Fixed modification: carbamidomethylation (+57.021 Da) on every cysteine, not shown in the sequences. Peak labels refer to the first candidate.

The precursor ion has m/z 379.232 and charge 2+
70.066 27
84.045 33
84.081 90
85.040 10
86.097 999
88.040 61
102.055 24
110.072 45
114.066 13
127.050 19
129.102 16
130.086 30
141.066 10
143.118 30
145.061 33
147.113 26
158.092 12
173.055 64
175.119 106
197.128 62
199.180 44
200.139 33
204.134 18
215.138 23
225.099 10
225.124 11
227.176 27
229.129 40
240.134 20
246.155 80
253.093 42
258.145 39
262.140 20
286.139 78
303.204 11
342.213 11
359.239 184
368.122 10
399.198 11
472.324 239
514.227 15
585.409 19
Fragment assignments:
m/z 86.097: L/I immonium
m/z 88.040: a1
m/z 158.092: y1-NH3
m/z 175.119: y1
m/z 258.145: a3
m/z 286.139: b3
m/z 472.324: y4
Likeliest peptide: DLGVVVR
Match probability: 20%
Other contenders: DGLVVVR 10%

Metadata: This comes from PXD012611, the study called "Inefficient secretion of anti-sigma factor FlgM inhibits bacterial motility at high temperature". The sample was obtained from Escherichia coli. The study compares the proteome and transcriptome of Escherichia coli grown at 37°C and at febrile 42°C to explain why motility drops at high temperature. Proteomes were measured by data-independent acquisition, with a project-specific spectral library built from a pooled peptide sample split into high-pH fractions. Sample details: run type: fraction series; material: cells; pool: peptides of all growth temperatures (37°C and 42°C); extract: high pH reversed-phase peptide fraction. The digest was prepared with trypsin. Spectrometer: Q Exactive.